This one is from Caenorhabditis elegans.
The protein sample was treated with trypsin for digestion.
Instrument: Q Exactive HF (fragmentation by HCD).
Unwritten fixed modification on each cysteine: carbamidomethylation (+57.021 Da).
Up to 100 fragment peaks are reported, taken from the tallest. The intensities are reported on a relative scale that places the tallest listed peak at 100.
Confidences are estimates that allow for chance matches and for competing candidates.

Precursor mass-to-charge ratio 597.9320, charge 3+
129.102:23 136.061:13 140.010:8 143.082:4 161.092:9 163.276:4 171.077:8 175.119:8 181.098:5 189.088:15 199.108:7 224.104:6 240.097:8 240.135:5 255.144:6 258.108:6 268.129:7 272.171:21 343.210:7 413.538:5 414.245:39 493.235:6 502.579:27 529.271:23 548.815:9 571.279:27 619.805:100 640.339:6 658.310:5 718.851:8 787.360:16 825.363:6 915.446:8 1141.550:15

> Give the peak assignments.
143.08 is int(AA) | 161.09 is a2 | 171.08 is b2-H2O | 175.12 is y1 | 181.10 is int(PT-H2O) | 189.09 is b2 | 199.11 is int(PT) | 240.14 is int(AAP) | 255.14 is y2-NH3 | 258.11 is b3-H3PO4 | 272.17 is y2 | 343.21 is y3 | 414.25 is y4 | 529.27 is y5 | 571.28 is y10(2+) | 619.81 is y11(2+) | 658.31 is y6 | 718.85 is y13(2+) | 787.36 is y7 | 915.45 is y8 | 1141.55 is y10

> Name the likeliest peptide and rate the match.
TSS(+79.97)PTPPEKEEDAAPR (0.85); alternatively TS(+79.97)SPTPPEKEEDAAPR (0.05)
Too few site-determining ions to place the modification firmly.

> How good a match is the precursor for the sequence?
Calc. m/z 597.9314, error +1.0 ppm.

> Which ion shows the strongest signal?
mz=619.805; ion=y11(2+); description=the last 11 residues (PPEKEEDAAPR), charge 2+

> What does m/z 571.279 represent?
m/z 571.279: y10(2+), the last 10 residues (PEKEEDAAPR), charge 2+.